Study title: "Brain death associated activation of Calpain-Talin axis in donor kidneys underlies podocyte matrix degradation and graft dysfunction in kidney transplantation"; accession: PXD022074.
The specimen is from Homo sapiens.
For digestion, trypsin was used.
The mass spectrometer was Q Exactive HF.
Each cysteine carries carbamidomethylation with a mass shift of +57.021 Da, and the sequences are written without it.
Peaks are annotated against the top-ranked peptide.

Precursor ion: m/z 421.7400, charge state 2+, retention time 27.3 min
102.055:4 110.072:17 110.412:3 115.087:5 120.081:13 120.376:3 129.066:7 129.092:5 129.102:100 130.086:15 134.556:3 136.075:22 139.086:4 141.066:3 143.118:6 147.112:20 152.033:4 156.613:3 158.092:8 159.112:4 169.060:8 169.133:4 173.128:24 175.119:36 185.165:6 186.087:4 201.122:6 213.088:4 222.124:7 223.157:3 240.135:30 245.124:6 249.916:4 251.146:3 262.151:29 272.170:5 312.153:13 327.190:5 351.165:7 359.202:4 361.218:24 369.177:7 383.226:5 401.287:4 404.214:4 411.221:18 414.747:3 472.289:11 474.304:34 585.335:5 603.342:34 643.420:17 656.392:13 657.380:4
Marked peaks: 102.06 Imm-E, 158.09 y1-NH3, 175.12 y1, 222.12 b2-H2O, 240.14 b2, 245.12 y2-NH3, 262.15 y2, 351.17 b3-H2O, 361.22 y3, 369.18 b3, 474.30 y4, 585.34 y5-H2O, 603.34 y5
Possible sequences:
1. (pyro)-QKELVSR | confident
Modified residues: cyclisation to pyroglutamate on the N-terminus
Monoisotopic mass: 841.4658 Da
Mass error: -0.4 ppm
Share of listed intensity explained: 36%
Bonds covered: 5 of 6
Protein match: Aquaporin-3 (AQP3, Q92482)
Protein's organism: Homo sapiens
Order taken from the database: Q1-K2